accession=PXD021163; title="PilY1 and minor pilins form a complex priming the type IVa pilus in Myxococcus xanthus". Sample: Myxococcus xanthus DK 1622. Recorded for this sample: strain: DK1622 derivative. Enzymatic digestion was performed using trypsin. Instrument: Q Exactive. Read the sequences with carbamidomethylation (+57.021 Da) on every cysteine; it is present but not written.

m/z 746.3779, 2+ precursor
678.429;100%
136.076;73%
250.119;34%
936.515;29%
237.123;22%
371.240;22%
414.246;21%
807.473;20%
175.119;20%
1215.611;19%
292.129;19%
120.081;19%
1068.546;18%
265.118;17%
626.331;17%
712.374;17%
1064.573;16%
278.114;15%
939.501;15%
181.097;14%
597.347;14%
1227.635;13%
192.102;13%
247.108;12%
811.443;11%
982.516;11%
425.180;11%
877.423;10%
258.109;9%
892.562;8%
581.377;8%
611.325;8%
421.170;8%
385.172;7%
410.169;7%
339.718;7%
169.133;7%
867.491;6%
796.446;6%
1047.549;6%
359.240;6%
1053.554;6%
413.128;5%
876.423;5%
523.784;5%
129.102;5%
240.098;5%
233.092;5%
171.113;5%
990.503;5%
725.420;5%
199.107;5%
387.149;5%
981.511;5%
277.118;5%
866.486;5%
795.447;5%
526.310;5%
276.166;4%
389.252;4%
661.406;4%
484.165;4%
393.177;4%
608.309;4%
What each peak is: 175.119 (y(1)); 371.240 (y(3)); 581.377 (y(5)); 678.429 (y(6)); 339.718 (y(6)^2+); 807.473 (y(7)); 936.515 (y(8)); 1064.573 (y(9)); 1227.635 (y(10)); 265.118 (b(2)); 661.406 (y(6)-NH3); 1047.549 (y(9)-NH3); 523.784 (y(9)-H2O^2+); 247.108 (b(2)-H2O); 410.169 (b(3)-H2O); 237.123 (a(2)); 240.098 (internal QE-H2O); 258.109 (internal QE); 292.129 (internal YQ); 387.149 (internal QEE); 393.177 (internal TYQ); 421.170 (internal YQE); 136.076 (immonium Y)
Sequences that fit:
- YTYQEEPPLPVR [confident, 99%]
Mods: none
Bonds covered: 8 of 11
Source protein: Thioesterase (MXAN_4290, Q1D4F8)
Precursor neutral mass: 1490.741 Da
Stretches of unproven order: Y1-T2, P8-L9, P10-V11
Probable second peptide in the scan: NYFEQVDAHLTR, charge 2, m/z 746.86; its peaks: 276.166 (y(2)); 278.114 (b(2)); 389.252 (y(3)); 425.180 (b(3)); 526.310 (y(4)); 597.347 (y(5)); 712.374 (y(6)); 811.443 (y(7)); 939.501 (y(8)); 1068.546 (y(9)); 1215.611 (y(10))